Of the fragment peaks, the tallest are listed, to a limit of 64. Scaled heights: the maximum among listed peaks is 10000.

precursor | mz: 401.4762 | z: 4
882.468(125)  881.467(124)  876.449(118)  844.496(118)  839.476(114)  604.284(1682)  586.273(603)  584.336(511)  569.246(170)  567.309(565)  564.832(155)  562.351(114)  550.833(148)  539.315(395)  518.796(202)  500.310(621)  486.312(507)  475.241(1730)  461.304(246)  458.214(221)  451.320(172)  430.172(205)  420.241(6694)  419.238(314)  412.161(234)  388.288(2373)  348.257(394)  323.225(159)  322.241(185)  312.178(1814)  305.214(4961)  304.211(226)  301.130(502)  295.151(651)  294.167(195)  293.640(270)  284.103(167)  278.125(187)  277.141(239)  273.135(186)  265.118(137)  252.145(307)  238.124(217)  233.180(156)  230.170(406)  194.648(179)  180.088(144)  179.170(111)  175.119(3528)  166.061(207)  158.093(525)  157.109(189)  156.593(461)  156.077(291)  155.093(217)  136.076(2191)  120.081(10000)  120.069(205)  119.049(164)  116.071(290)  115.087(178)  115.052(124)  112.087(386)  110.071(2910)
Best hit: (+304.21)-DFK(+304.21)EYHR
Confidence: secure
Mods: a TMTpro tag on the N-terminus and a TMTpro tag on K3; Formula: C61[13C]14H113N15[15N]4O19; Explained intensity: 81%; Backbone bonds with an ion: 6 of 6
Peak labels: 110.071: imm. H; 112.087: imm. R-NH3; 120.081: imm. F; 136.076: imm. Y; 156.593: y2++; 157.109: y1-H2O; 158.093: y1-NH3; 175.119: y1; 238.124: y3++; 273.135: internal YH-CO; 293.640: y4-H2O++; 294.167: y2-H2O; 295.151: y2-NH3; 301.130: internal YH; 305.214: whole tag; 312.178: y2; 412.161: internal EYH-H2O; 420.241: b1; 430.172: internal EYH; 458.214: y3-NH3; 475.241: y3; 500.310: b3++; 518.796: y5++; 539.315: a2; 562.351: internal K(+304.21)E; 564.832: b4++; 567.309: b2; 586.273: y4-H2O; 604.284: y4

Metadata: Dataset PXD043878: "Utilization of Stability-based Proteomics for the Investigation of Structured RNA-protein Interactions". Sample: Homo sapiens. Protein digestion was performed with trypsin. Spectra from Orbitrap Exploris 480, fragmentation method HCD.